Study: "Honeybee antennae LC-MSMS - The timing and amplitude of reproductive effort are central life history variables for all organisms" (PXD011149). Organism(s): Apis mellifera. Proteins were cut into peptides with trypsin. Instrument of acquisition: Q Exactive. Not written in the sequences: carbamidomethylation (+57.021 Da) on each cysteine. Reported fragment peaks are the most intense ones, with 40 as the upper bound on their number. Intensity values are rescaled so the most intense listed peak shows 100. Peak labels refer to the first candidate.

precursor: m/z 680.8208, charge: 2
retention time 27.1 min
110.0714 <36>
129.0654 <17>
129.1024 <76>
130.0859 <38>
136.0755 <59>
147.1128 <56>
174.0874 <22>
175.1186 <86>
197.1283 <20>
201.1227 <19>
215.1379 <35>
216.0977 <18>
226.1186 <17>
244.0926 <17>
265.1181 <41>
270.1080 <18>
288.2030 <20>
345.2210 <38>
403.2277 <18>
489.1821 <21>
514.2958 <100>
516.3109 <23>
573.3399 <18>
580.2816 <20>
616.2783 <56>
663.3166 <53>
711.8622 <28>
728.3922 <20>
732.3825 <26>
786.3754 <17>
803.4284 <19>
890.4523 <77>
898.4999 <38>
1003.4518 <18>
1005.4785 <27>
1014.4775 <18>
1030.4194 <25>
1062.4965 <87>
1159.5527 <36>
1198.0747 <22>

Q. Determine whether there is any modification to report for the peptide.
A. No, nothing to report.

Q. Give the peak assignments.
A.
- y1, 175.1186
- y3, 403.2277
- y4, 516.3109
- y6, 732.3825
- y7, 803.4284
- y8, 890.4523
- y9, 1005.4785
- y10, 1062.4965
- y11, 1159.5527
- y11++, 580.2816
- a2, 174.0874
- int(PGD), 270.1080

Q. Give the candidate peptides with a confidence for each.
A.
1. NSPGDSATDILDR, 99%

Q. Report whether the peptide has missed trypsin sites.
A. Missed sites: 0.

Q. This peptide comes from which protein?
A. Ribosomal protein S6 kinase (LOC411481, A0A7M7L2E4), residues 647 to 659.